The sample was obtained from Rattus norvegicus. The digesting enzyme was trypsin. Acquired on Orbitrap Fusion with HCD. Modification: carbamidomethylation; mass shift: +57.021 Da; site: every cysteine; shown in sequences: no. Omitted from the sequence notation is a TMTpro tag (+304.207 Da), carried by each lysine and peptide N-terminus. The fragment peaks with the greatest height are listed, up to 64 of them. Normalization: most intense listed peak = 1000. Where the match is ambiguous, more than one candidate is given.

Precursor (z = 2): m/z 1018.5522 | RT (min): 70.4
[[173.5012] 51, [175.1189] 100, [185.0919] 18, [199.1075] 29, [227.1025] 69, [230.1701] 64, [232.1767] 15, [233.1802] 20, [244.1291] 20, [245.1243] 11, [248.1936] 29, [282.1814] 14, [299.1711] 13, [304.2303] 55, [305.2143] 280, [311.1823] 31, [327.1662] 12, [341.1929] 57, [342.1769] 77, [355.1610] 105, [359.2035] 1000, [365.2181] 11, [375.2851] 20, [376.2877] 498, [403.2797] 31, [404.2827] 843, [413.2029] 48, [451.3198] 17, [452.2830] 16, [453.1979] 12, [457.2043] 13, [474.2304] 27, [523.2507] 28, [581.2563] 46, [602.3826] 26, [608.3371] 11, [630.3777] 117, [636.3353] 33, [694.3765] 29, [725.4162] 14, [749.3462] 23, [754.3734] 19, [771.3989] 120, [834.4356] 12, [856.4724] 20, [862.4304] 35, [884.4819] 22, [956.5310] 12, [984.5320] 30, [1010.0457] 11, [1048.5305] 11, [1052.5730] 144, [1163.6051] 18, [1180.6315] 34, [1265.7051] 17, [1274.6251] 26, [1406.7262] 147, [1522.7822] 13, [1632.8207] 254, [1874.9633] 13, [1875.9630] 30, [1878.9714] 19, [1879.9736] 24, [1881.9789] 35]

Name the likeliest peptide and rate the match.
* VPEPEQPALPSLDPSR | confident, 99%

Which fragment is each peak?
359.2035 (y3); 404.2827 (b1); 376.2877 (a1); 305.2143 (whole tag); 1632.8207 (y15); 1406.7262 (y13); 1052.5730 (y10); 771.3989 (y7); 630.3777 (b3); 355.1610 (int PEQ); 175.1189 (y1); 342.1769 (y3-NH3); 227.1025 (int PE); 341.1929 (y3-H2O); 413.2029 (int PSLD); 581.2563 (int PEPEQ); 1180.6315 (y11); 636.3353 (int PEQPAL); 984.5320 (b6); 199.1075 (int PE-CO); 523.2507 (int PEQPA); 474.2304 (y4); 602.3826 (a3); 884.4819 (y8); 856.4724 (b5); 754.3734 (y7-NH3); 1163.6051 (y11-NH3); 185.0919 (int PS); 1265.7051 (b9); 282.1814 (int PAL); 457.2043 (y4-NH3); 956.5310 (a6); 453.1979 (int PEPE); 1010.0457 (prec-NH3^2+); 245.1243 (y2-NH3)

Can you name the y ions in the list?
y1, y3, y4, y7, y8, y10, y11, y13 and y15.

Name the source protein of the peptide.
Protein phosphatase 1 regulatory subunit (Ppp1r12c, A0A0G2K4R1), residues 579 to 594.

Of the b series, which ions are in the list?
b1, b3, b5, b6 and b9.

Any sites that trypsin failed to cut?
Missed cleavages: none.